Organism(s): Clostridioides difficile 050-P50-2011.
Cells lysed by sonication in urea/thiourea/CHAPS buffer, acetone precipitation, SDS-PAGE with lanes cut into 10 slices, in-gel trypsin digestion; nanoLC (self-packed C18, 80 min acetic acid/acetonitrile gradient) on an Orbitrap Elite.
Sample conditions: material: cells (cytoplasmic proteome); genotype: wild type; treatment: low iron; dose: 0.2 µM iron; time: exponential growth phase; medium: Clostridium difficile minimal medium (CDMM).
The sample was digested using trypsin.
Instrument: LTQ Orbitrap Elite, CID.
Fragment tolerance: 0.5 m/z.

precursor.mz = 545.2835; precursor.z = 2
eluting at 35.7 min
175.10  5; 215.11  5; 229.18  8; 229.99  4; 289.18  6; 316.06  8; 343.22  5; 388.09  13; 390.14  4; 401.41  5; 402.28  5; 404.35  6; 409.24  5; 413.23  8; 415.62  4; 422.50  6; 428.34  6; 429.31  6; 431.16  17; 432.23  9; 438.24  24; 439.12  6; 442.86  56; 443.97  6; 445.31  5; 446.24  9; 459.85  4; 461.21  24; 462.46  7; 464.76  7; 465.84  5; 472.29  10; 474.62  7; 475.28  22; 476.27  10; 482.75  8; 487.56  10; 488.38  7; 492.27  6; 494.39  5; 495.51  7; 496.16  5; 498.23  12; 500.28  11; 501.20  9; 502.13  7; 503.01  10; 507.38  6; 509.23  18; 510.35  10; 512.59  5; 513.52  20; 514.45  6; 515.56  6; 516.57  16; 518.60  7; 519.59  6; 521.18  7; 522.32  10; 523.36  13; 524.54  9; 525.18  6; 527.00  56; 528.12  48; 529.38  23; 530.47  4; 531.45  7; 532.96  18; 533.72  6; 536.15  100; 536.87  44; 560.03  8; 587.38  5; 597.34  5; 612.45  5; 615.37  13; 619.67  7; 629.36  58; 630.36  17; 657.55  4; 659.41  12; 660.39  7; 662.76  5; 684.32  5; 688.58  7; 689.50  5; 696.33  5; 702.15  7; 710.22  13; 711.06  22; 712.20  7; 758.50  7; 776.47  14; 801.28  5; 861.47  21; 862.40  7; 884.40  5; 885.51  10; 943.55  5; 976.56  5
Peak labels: y1 (175.10), y2 (289.18), y4 (475.28), y6 (659.41), y8 (861.47), y9 (976.56), b2 (229.18), b4 (431.16), b6 (615.37), b4-H2O (413.23), b6-H2O (597.34), b7-H2O (684.32), precursor-H2O^2 (536.15), y8 M+1 (862.40)
Peptide matches:
1. LDSDLASVNR | very likely
Modifications: none
Explained intensity: 20%
Cleavages seen: 6 of 9
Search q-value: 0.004